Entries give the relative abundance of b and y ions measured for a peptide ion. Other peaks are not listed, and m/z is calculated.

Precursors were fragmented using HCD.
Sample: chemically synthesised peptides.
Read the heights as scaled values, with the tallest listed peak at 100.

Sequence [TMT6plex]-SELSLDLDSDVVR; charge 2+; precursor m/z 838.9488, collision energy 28
175.119	39 y1+
274.187	5 y2+
317.202	19 b1+
373.256	76 y3+
446.245	41 b2+
488.283	3 y4+
559.329	26 b3+
575.315	100 y5+
646.361	17 b4+
690.342	5 y6+
759.445	16 b5+
803.426	69 y7+
874.472	77 b6+
918.453	8 y8+
987.556	7 b7+
1031.537	6 y9+
1102.583	50 b8+
1118.569	13 y10+
1189.615	2 b9+
1231.653	10 y11+
1304.642	28 b10+
1360.695	4 y12+
1403.710	5 b11+
1502.779	6 b12+

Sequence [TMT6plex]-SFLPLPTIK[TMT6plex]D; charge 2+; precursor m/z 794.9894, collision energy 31
317.202	17 b1+
401.747	4 y5++
464.271	42 b2+
491.303	15 y2+
506.816	1 y7++
563.358	2 y8++
577.355	100 b3+
604.387	4 y3+
674.407	5 b4+
705.434	2 y4+
728.471	41 b9++
787.492	30 b5+
802.487	52 y5+
915.571	3 y6+
985.592	2 b7+
1012.624	59 y7+
1098.676	2 b8+
1125.708	5 y8+
1272.776	3 y9+

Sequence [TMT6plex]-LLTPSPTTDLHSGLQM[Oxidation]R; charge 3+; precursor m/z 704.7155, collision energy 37
175.119	27 y1+
343.254	35 b1+
422.708	17 y7++
450.213	3 y3+
456.338	44 b2+
479.250	4 y8++
557.386	100 b3+
620.318	16 y5+
686.338	6 y12++
703.398	6 b11++
707.350	36 y6+
741.471	98 b5+
775.425	5 b13++
831.967	3 b14++
844.409	17 y7+
939.571	7 b7+
957.493	5 y8+
969.514	2 b16++
1040.619	4 b8+
1072.520	3 y9+
1155.646	43 b9+
1173.568	2 y10+
1268.730	12 b10+
1371.669	2 y12+

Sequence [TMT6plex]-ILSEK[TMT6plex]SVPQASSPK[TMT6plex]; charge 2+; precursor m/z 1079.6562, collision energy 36
343.254	21 b1+
376.276	30 y1+
456.338	16 b2+
473.328	63 y2+
543.370	8 b3+
560.361	20 y3+
608.389	7 b7++
647.393	21 y4+
672.413	8 b4+
718.430	8 y5+
743.953	10 y10++
851.991	8 y12++
908.533	13 y13++
943.541	100 y7+
1029.671	21 b5+
1042.609	7 y8+
1116.703	33 b6+
1129.641	15 y9+
1215.771	62 b7+
1702.974	8 y12+

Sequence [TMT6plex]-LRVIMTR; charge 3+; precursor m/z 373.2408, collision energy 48
175.119	100 y1+
250.181	54 b2++
276.167	22 y2+
299.716	8 b3++
343.254	45 b1+
356.258	5 b4++
407.207	35 y3+
499.355	2 b2+
520.291	26 y4+
619.360	13 y5+
711.508	2 b4+

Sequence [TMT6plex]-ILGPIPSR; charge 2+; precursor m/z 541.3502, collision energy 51
175.119	69 y1+
262.151	5 y2+
343.254	67 b1+
359.204	25 y3+
456.338	36 b2+
513.360	100 b3+
569.341	4 y5+
610.413	5 b4+
626.362	8 y6+
739.446	9 y7+

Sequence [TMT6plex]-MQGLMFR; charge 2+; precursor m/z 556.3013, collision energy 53
175.119	90 y1+
322.187	13 y2+
361.211	68 b1+
453.228	5 y3+
489.269	63 b2+
546.291	100 b3+
566.312	2 y4+
623.333	4 y5+
659.375	17 b4+
751.392	2 y6+

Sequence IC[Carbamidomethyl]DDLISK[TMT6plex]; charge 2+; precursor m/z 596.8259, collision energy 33
274.122	16 b2+
376.276	18 y1+
389.149	5 b3+
463.308	100 y2+
504.176	32 b4+
576.392	65 y3+
617.260	7 b5+
689.476	19 y4+
804.503	14 y5+
919.530	38 y6+
1079.560	5 y7+